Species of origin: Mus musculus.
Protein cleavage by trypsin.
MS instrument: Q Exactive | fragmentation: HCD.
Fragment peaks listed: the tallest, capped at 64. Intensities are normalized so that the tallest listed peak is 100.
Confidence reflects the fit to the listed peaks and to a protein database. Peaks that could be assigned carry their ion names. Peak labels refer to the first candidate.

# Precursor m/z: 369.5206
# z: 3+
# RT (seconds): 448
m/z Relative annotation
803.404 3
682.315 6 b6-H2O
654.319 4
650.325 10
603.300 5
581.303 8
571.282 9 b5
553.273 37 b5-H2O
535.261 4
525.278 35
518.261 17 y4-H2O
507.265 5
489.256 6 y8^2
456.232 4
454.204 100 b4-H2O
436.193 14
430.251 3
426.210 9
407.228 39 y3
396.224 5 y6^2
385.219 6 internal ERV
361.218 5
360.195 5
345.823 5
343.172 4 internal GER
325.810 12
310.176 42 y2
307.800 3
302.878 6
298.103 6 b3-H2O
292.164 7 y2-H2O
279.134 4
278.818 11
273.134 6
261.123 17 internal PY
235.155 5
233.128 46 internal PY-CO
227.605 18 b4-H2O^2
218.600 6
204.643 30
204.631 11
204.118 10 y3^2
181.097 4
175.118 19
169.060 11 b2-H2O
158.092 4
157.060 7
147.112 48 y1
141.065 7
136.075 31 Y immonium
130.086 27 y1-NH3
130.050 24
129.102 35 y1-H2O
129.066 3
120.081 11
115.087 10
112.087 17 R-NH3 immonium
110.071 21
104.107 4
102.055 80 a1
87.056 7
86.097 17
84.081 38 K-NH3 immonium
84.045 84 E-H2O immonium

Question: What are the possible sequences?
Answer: EGERVEPYK
Certainty: 0.99

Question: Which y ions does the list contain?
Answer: y1, y2, y3, y6 and y8.

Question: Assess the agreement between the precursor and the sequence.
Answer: Theoretical m/z = 369.5207, thus error = -0.4 ppm.

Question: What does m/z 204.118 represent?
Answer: The peak at m/z 204.118 comes from y3^2, that is, the last 3 residues (PYK), charge 2+.